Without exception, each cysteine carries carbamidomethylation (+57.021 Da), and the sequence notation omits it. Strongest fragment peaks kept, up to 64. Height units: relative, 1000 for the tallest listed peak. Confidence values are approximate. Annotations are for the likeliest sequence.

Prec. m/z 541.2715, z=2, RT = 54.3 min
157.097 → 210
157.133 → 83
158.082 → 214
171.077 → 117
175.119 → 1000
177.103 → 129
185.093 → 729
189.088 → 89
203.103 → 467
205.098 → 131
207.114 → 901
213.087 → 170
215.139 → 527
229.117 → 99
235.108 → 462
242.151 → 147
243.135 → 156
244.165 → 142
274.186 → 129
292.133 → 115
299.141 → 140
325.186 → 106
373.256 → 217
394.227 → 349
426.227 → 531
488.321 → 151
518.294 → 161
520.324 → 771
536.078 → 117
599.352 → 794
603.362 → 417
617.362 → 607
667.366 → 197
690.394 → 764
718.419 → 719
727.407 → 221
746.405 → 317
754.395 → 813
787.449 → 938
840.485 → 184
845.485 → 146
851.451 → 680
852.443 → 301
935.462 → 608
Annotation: y1 +R 175.119; y2 +V 274.186; y3 +V 373.256; y4 +F 520.324; y5 +M(+15.99) 667.366; y6 +S 754.395; y7 +P 851.451; y7(2+) 426.227; y5-CH4SO 603.362; y6-CH4SO 690.394; y7-CH4SO 787.449; y7-CH4SO(2+) 394.227; y8-NH3 935.462; b2-H2O 213.087; a2 203.103
Peptide call: ETPSM(+15.99)FVVR
How sure: 0.99
Molecular formula: C47H76N12O15S | Calculated monoisotopic mass: 1080.5274 Da | Bonds covered: 7 of 8

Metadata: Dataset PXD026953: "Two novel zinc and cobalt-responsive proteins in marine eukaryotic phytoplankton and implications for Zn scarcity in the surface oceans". Experimental condition: organism: Thalassiosira pseudonana; strain: CCMP1335; material: whole cells; treatment: cobalt added (no zinc); time: log phase; medium: EDTA-buffered trace metal seawater medium. Proteins were cut into peptides with trypsin. Instrument | Q Exactive.